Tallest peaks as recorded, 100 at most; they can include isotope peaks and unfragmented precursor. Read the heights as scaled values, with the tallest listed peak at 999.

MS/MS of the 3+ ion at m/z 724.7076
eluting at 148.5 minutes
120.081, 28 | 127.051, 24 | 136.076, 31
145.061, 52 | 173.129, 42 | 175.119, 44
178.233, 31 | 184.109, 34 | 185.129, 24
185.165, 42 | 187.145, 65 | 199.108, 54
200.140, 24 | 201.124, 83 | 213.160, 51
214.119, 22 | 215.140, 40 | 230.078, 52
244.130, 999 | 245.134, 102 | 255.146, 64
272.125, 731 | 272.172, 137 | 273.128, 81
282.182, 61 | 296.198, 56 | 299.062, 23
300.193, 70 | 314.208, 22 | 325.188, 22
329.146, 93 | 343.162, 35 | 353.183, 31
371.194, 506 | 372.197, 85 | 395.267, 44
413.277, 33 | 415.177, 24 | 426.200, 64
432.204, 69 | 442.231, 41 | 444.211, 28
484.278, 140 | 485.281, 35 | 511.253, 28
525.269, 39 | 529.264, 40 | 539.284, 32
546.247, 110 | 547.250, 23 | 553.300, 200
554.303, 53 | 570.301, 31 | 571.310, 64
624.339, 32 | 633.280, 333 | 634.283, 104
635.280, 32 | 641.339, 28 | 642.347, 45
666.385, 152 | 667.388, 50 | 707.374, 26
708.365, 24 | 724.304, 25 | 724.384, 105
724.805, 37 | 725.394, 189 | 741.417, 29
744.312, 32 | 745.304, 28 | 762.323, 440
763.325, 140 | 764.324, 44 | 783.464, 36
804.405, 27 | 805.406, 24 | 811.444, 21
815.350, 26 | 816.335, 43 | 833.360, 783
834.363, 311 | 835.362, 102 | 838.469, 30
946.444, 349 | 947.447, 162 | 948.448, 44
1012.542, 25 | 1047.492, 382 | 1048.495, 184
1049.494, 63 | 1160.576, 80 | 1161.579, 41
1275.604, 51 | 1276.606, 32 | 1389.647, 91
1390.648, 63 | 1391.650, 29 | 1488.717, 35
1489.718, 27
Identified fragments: a1 145.061, int LS-CO 173.129, y1 175.119, int IA 185.129, int VL-CO 185.165, int LT-CO 187.145, int LS 201.124, int VL 213.160, int VN 214.119, int LT 215.140, int ND 230.078, a2 244.130, a2 isotope 245.134, y2-NH3 255.146, b2 272.125, y2 272.172, b2 isotope 273.128, int VLS-H2O 282.182, int LSI-H2O 296.198, int VLS 300.193, int LSI 314.208, int VND 329.146, int NDL 343.162, b3-H2O 353.183, b3 371.194, b3 isotope 372.197, int VLSI 413.277, y3-NH3 415.177, y3 432.204, int IVND 442.231, int NDLT 444.211, b4 484.278, b4 isotope 485.281, y4 546.247, y4 isotope 547.250, b5-H2O 553.300, b5-H2O isotope 554.303, b5 571.310, y5 633.280, y5 isotope 634.283, y5 2nd isotope 635.280, b6-H2O 666.385, b6-H2O isotope 667.388, y6-H2O 744.312, y6 762.323, y6 isotope 763.325, y6 2nd isotope 764.324, b7 783.464, y7-H2O 815.350, y7-NH3 816.335, y7 833.360, y7 isotope 834.363, y7 2nd isotope 835.362, y8 946.444, y8 isotope 947.447, y8 2nd isotope 948.448, b9 1012.542, y9 1047.492, y9 isotope 1048.495, y9 2nd isotope 1049.494, y10 1160.576, y10 isotope 1161.579, y11 1275.604, y11 isotope 1276.606, y12 1389.647, y12 isotope 1390.648, y12 2nd isotope 1391.650, y13 1488.717, y13 isotope 1489.718
Proposed sequence: [+57.0215]-DVVLSIVNDLTIAESNC[+57.0215]PR
Confidence in the match: 0.85
PTMs: carbamidomethylation on the N-terminus and carbamidomethylation on C17
Error: +5.4 ppm
Cleavages seen: 17 of 18
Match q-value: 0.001
Order taken from the database: D1-V2

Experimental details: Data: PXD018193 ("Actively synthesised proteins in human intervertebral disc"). Material from Homo sapiens was analysed. The sample: material: annulus fibrosus; clinical group: adolescent idiopathic scoliosis (young, non-degenerated); treatment: ex vivo explant culture with heavy arginine and lysine in hypoxia (1% oxygen); time: 7 days; medium: arginine- and lysine-free alpha-MEM with 10% dialysed FBS, Arg6 and Lys4. Digest: trypsin. For these measurements the instrument was Orbitrap Fusion Lumos and fragmentation was done by HCD.